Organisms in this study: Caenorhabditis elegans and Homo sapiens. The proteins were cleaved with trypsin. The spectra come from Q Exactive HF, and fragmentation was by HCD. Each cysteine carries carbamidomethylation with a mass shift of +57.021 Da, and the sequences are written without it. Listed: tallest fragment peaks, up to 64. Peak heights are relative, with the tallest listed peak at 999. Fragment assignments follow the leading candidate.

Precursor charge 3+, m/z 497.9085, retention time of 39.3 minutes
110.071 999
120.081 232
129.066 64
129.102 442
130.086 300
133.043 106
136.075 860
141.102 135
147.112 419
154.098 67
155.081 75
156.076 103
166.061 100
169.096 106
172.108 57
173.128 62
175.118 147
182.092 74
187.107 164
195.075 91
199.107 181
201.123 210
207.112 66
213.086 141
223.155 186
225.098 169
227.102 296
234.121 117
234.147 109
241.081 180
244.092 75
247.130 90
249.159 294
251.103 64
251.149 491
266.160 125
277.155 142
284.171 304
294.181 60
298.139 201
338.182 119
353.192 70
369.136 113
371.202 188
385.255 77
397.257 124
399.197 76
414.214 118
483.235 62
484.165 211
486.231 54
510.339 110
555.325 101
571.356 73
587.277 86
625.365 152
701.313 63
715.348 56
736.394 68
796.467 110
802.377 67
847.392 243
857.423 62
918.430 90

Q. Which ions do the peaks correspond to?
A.
147.112	y1
399.197	y3
486.231	y4
587.277	y5
847.392	y7
918.430	y8
277.155	b2
129.102	y1-H2O
130.086	y1-NH3
249.159	a2
298.139	int(APE)
110.071	immonium H
136.075	immonium Y

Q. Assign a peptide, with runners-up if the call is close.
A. IYAPEAPYTSHDK
How sure: 0.95
Next best: none found

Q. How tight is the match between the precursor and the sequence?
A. The calculated m/z comes out at 497.9087, for an error of -0.3 ppm.